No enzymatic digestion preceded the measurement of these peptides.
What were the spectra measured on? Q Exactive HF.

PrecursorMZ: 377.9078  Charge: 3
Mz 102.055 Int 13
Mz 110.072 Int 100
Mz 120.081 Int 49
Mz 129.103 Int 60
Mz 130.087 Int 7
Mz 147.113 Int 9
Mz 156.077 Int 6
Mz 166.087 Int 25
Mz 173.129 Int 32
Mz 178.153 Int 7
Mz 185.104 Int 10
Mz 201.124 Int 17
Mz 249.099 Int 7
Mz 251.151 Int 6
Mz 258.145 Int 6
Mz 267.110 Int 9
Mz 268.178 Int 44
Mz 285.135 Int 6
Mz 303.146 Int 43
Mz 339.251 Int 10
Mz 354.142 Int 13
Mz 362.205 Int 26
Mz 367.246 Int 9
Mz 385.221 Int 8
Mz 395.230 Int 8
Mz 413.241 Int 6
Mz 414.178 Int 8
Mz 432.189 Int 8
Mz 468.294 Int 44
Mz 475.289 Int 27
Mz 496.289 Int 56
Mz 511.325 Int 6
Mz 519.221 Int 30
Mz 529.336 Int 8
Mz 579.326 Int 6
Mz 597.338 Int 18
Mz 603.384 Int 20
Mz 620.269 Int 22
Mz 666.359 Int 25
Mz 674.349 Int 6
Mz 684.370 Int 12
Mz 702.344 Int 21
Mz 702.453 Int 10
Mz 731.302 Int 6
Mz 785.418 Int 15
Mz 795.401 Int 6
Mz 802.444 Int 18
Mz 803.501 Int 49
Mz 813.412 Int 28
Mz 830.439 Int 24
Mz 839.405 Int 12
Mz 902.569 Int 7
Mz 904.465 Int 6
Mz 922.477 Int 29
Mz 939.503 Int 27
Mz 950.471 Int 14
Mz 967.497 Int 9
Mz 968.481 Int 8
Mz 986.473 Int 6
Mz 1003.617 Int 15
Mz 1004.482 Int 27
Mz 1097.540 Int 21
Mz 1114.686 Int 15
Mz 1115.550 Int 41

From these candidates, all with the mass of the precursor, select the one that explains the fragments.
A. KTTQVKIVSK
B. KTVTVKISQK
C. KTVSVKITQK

B

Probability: 0.99
Marked peaks: 129.103 y1-H2O, 803.501 y7, 475.289 y4, 362.205 y3, 603.384 y5, 1003.617 y9, 702.453 y6, 147.113 y1, 529.336 b5, 902.569 y8, 130.087 y1-NH3, 258.145 y2-NH3, 413.241 b4-NH3, 511.325 b5-H2O
Probable second peptide in the scan: KRVETSEHF [z=3] - 166.087 y1, 303.146 y2, 432.189 y3, 519.221 y4, 620.269 y5, 830.439 b7, 967.497 b8, 1004.482 y8